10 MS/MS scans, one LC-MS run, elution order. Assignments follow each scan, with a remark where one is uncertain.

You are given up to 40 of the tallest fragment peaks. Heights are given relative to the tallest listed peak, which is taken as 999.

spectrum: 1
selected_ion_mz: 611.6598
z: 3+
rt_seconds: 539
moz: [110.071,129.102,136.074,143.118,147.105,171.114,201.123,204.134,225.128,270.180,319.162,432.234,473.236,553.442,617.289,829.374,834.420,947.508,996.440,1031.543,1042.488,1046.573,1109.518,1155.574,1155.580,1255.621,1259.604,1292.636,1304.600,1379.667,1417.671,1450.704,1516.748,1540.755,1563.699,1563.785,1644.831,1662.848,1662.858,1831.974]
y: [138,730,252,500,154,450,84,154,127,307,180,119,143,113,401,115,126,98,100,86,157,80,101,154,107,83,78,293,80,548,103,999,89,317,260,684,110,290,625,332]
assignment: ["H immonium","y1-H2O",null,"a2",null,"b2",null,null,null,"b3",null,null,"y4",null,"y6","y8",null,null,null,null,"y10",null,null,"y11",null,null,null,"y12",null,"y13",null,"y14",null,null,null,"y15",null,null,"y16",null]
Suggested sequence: AVVLASHLGRPN(deam)GSPNDK
Match confidence: 0.98
PTMs: deamidation on N12 | Theoretical neutral mass: 1831.9541 Da | Explained intensity: 63%

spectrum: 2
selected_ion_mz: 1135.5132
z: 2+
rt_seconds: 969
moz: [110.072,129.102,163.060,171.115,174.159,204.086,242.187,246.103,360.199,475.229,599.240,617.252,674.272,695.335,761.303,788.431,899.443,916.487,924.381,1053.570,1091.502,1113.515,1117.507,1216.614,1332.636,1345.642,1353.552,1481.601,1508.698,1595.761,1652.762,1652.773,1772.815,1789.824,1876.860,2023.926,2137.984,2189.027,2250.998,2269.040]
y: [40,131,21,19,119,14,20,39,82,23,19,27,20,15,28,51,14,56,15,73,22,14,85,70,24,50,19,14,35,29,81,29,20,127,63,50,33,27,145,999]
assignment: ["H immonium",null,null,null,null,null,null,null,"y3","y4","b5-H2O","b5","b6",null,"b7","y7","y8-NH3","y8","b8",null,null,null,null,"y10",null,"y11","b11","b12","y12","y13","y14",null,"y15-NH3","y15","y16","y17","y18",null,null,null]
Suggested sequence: MNFSHGSYEYHQTVLDNAR at M+1
Match confidence: 0.99
PTMs: none | Theoretical neutral mass: 2268.0018 Da | Explained intensity: 35%

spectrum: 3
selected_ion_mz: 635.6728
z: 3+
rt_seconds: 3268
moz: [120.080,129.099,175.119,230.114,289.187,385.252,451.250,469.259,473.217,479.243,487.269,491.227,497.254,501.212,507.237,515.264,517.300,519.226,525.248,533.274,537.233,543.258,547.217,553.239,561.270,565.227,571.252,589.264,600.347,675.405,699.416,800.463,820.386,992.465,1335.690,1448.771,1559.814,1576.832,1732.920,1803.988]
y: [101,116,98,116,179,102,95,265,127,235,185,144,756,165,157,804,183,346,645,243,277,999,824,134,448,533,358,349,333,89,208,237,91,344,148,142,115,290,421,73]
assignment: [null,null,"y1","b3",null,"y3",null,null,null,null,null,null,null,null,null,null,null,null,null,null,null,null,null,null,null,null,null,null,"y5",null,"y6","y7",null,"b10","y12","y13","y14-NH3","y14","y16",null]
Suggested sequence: TAGVQIVADDLTVTNPLR with a sodium ion in place of a proton (+21.982 Da); the site is not settled
Match confidence: 0.90

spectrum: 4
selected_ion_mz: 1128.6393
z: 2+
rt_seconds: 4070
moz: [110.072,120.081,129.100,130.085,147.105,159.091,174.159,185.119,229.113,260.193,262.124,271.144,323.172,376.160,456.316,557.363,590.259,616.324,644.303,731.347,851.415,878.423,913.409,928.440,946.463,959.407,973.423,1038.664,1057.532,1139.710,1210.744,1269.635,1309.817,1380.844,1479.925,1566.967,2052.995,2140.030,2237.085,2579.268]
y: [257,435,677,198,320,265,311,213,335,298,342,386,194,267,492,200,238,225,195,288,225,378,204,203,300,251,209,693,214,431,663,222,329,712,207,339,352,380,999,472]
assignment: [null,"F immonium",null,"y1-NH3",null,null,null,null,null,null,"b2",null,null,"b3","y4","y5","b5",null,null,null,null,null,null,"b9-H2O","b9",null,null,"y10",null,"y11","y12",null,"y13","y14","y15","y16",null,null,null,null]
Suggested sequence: FNNVDVSVAVATPTGLLTPIVK at M+1
Match confidence: 0.99
PTMs: none | Theoretical neutral mass: 2254.2573 Da | Explained intensity: 43%

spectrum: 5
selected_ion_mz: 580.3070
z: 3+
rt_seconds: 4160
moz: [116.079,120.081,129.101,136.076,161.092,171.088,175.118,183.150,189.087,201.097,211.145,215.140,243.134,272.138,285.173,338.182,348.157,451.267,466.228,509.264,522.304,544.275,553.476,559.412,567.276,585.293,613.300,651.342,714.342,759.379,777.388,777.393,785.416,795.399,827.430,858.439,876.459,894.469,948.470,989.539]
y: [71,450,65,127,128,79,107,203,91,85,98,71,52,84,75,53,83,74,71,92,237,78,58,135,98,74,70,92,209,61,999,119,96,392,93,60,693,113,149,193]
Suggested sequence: none found

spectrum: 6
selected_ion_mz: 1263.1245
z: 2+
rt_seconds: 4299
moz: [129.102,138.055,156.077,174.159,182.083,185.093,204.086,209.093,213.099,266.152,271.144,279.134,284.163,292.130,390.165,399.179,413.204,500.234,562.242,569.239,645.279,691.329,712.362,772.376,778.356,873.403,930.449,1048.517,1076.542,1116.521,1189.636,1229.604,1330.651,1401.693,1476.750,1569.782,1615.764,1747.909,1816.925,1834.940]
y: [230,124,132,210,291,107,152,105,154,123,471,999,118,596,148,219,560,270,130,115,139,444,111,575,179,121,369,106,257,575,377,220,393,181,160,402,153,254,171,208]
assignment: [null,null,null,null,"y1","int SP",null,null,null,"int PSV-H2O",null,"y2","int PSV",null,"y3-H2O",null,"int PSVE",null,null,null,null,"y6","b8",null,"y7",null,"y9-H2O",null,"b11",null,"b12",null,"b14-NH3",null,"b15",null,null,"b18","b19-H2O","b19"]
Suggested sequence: AAANALEAINHIASETGLSPSVEPY
Match confidence: 0.90
PTMs: none | Theoretical neutral mass: 2524.2445 Da | Explained intensity: 49%

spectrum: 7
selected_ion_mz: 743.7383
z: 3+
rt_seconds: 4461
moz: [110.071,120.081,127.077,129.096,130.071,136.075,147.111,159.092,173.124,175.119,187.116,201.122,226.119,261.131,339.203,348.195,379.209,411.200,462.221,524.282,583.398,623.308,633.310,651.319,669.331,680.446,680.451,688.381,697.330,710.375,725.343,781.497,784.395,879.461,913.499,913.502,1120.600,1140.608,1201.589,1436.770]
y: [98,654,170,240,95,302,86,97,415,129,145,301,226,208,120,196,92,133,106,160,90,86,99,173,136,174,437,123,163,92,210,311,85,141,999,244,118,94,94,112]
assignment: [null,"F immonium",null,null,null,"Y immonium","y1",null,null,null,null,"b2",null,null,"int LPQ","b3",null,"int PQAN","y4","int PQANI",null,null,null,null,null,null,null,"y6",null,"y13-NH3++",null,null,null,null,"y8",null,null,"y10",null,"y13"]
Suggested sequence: SLFAPYLPQANIPQLIEEGK at M+1
Match confidence: 0.90
PTMs: none | Theoretical neutral mass: 2227.1889 Da | Explained intensity: 44%

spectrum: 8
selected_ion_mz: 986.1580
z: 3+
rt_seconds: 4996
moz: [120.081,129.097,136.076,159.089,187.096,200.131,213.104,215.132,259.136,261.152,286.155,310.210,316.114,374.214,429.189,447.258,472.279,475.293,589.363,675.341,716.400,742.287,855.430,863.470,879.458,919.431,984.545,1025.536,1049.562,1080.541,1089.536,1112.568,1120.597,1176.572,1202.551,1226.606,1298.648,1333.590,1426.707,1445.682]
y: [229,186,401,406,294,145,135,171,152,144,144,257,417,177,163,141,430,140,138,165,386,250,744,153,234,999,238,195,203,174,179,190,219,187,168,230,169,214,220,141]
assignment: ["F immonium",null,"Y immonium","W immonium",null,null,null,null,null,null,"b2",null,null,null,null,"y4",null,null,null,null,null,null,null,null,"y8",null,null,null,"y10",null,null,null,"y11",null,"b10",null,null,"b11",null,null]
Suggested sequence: VWLSFTHDTDMINYLAGIGLFDN(deam)GKK
Match confidence: 0.80

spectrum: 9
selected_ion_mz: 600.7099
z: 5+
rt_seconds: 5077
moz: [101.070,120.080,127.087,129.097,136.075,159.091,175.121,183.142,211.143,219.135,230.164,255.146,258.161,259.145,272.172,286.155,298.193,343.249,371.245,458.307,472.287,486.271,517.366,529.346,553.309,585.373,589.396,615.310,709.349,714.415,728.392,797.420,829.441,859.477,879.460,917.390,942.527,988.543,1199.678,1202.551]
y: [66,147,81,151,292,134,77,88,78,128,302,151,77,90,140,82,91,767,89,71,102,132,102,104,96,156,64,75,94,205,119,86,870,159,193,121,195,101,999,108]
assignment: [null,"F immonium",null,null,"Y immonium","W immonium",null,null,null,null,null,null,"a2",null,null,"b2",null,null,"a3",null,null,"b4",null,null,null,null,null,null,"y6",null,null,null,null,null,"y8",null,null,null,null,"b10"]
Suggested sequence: VWLSFTHDTDILNYLTTVGLFDDGKK at M+1
Match confidence: 0.55

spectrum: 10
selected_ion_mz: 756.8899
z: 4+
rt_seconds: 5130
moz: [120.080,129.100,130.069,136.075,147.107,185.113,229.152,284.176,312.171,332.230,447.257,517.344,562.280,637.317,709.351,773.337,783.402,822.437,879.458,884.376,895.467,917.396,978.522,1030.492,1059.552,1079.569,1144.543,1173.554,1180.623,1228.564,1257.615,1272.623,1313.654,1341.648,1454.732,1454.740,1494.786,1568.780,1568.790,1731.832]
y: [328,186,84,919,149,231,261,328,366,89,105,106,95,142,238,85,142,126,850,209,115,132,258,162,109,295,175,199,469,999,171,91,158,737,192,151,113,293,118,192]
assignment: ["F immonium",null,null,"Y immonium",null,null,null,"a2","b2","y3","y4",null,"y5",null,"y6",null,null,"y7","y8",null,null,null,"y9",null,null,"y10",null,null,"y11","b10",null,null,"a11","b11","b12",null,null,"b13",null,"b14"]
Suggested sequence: (+26)-VWLSFTHDTDILNYLTTVGLFDDGKK
Match confidence: 0.85
PTMs: an acetaldehyde adduct on the N-terminus | Theoretical neutral mass: 3023.5280 Da | Explained intensity: 69%

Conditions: Protease: trypsin.